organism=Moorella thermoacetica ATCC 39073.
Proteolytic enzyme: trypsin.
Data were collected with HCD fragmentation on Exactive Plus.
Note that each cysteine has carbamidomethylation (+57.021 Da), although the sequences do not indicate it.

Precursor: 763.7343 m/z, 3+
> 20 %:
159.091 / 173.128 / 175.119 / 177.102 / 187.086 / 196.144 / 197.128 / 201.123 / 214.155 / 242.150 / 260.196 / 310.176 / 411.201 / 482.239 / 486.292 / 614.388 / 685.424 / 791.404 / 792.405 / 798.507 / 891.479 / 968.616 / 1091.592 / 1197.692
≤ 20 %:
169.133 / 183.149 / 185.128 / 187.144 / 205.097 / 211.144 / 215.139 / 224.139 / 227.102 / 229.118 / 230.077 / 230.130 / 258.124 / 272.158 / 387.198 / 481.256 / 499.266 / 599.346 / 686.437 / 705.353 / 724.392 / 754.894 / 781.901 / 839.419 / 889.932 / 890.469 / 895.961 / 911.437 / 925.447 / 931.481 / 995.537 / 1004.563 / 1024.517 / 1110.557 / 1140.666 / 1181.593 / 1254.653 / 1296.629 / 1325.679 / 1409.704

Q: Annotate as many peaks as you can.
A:
| m/z | ion |
|---|---|
| 260.196 | y2 |
| 486.292 | y4 |
| 614.388 | y5 |
| 685.424 | y6 |
| 798.507 | y7 |
| 968.616 | y9 |
| 1140.666 | y11 |
| 1197.692 | y12 |
| 599.346 | y12++ |
| 724.392 | y14++ |
| 781.901 | y15++ |
| 839.419 | y16++ |
| 895.961 | y17++ |
| 931.481 | y18++ |
| 1024.517 | y19++ |
| 242.150 | b2 |
| 499.266 | b4 |
| 224.139 | b2-H2O |
| 411.201 | b3-NH3 |
| 481.256 | b4-H2O |
| 482.239 | b4-NH3 |
| 214.155 | a2 |
| 185.128 | AL internal |
| 201.123 | LD-CO internal |
| 227.102 | PE internal |
| 229.118 | LD internal |
| 230.077 | GGD internal |
| 230.130 | WA-CO internal |
| 258.124 | WA internal |
| 159.091 | imm. W |

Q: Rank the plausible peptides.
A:
* QIWALDDSYGGDGILAKPEIK: probable

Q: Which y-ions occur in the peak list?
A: y2, y4, y5, y6, y7, y9, y11, y12, y14, y15, y16, y17, y18 and y19.